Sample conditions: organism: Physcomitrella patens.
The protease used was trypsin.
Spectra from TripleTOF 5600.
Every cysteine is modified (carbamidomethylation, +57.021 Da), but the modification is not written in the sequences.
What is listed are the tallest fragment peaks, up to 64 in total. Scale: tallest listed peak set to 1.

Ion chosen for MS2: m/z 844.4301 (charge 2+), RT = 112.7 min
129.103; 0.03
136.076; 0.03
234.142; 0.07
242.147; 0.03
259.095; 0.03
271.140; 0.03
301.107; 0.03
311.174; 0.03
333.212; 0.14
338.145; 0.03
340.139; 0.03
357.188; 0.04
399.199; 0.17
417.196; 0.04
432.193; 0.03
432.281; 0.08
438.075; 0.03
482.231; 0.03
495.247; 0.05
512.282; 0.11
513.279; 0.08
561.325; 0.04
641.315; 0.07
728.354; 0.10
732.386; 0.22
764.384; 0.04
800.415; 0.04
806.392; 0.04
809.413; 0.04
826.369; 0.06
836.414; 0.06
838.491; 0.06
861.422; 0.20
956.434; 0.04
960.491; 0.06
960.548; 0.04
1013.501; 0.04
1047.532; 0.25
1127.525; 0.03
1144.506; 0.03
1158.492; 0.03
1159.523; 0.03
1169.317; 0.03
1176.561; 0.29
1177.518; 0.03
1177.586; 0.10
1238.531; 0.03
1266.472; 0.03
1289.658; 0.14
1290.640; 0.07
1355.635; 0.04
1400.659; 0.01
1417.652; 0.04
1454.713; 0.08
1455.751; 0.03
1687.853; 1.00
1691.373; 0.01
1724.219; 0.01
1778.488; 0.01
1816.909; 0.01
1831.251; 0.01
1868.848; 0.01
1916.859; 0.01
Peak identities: y2 at 234.142, y3 at 333.212, y4 at 432.281, y5 at 561.325, y7 at 732.386, y8 at 861.422, y9 at 960.491, y10 at 1047.532, y11 at 1176.561, y12 at 1289.658, b3 at 271.140, b4 at 399.199, b5 at 512.282, b6 at 641.315, b7 at 728.354, b10 at 1013.501, b11 at 1127.525, b13 at 1355.635, b14 at 1454.713, y1-H2O at 129.103, y14-H2O++ at 764.384, b5-NH3 at 495.247, b8-H2O at 809.413, precursor at 1687.853, internal QL at 242.147
Best hit: AAQQLESVEGNEVVSK [firm, 99%]
Mods: none | Formula: C70H118N20O28 | Calculated mass: 1686.8424 Da | Precursor error: +1.9 ppm | Matched intensity: 72% | Neutral mass: 1686.846 Da | Order not shown by the fragments: A1-Q3, S15-K16